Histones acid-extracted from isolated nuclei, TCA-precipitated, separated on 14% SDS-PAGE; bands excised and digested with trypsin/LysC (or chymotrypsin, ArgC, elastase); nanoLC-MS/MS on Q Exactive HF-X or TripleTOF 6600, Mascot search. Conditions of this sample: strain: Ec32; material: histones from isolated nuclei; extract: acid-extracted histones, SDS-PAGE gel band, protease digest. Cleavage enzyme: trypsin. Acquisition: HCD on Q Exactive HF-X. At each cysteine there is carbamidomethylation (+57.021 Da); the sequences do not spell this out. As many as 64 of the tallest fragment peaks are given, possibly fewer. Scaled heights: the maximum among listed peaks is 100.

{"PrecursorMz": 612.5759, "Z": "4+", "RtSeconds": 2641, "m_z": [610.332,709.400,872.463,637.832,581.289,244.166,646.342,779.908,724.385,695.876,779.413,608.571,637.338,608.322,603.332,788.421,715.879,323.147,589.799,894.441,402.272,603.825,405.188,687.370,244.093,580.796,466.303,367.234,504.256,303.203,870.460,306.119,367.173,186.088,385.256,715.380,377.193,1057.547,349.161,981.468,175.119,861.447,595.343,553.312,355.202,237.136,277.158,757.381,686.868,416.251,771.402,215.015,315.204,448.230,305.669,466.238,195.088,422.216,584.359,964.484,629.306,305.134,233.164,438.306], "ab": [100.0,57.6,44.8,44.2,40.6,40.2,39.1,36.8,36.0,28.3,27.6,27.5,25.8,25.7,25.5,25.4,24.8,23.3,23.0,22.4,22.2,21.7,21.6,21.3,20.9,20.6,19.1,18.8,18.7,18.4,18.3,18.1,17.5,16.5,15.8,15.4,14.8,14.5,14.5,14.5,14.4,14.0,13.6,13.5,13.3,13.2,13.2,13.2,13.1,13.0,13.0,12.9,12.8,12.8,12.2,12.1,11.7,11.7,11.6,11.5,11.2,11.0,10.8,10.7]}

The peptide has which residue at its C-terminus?
It is lysine (K).

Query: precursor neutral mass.
The expression (m/z − 1.00728) × 4 evaluates to 2446.274 Da.

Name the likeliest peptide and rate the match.
QGHVVVATRDDLVGQYVGHTAPK (secure)

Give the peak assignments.
244.17 y2, 315.20 y3, 416.25 y4, 553.31 y5, 277.16 y5^2+, 610.33 y6, 305.67 y6^2+, 709.40 y7, 355.20 y7^2+, 237.14 y7^3+, 872.46 y8, 1057.55 y10, 186.09 b2, 323.15 b3, 422.22 b4, 589.80 b11^2+, 646.34 b12^2+, 695.88 b13^2+, 724.39 b14^2+, 788.42 b15^2+, 305.13 b3-H2O, 306.12 b3-NH3, 405.19 b4-NH3, 504.26 b5-NH3, 603.33 b6-NH3, 580.80 b11-H2O^2+, 581.29 b11-NH3^2+, 637.34 b12-H2O^2+, 637.83 b12-NH3^2+, 686.87 b13-H2O^2+, 687.37 b13-NH3^2+, 715.38 b14-H2O^2+, 715.88 b14-NH3^2+, 779.41 b15-H2O^2+, 779.91 b15-NH3^2+, 608.32 prec-NH3^4+, 195.09 GH internal, 367.17 GHTA internal, 608.57 prec-NH3^4+ iso1

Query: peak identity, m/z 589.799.
That peak, m/z 589.799, is b11^2+: the first 11 residues (QGHVVVATRDD), charge 2+.

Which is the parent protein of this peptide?
CbbX protein (cbbX, D8LPQ0), residues 209 to 231.